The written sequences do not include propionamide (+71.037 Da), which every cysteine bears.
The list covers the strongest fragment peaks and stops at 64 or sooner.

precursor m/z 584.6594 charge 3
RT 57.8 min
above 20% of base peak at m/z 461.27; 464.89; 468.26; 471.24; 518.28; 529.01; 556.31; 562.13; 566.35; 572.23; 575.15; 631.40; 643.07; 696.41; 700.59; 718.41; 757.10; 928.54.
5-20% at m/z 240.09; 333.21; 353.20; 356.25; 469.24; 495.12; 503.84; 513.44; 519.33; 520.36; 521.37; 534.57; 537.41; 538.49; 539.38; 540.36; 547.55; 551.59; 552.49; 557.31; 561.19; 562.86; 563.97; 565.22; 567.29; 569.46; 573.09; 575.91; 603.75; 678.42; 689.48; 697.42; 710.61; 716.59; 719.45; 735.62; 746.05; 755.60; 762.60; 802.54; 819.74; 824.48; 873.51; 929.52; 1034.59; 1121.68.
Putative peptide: (-17.03)-QKLDDIKPISIGQASR, probability 0.99
PTMs: cyclisation to pyroglutamate on the N-terminus | Elemental formula: C76H130N22O25 | Bond coverage: 11 of 15 | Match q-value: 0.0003 | Taxon: Clostridioides difficile | Measured neutral mass: 1750.956 Da | Order not shown by the fragments: Q1-K2, D5-I6, P8-I9, S15-R16
What each peak is: b2 = 240.09; y3 = 333.21; b3 = 353.20; y4 = 461.27; y9 2+ = 464.89; b4 = 468.26; b4 M+1 = 469.24; y5 = 518.28; y5 M+1 = 519.33; y10 2+ = 529.01; b10-H2O 2+ = 552.49; b10 2+ = 561.19; b5-H2O = 565.22; y6 = 631.40; y12 2+ = 643.07; b6-H2O = 678.42; b6 = 696.41; b6 M+1 = 697.42; y13 2+ = 700.59; b13 2+ = 710.61; y7 = 718.41; y7 M+1 = 719.45; b14 2+ = 746.05; y14 2+ = 757.10; b7 = 824.48; y9 = 928.54; y9 M+1 = 929.52; b9 = 1034.59; b10 = 1121.68

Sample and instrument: The biological source of the sample is Clostridioides difficile 630. The sample: strain: 630Δerm; material: cells; extract: cytosolic protein fraction; medium: brain heart infusion (BHI) complex medium; time: late exponential phase; internal standard: 15N-labelled cells grown on 15N-CDCM. The protein sample was treated with trypsin for digestion. Run on LTQ Orbitrap Velos, fragmented with CID. Low-resolution MS/MS; allow 0.5 m/z on fragment masses.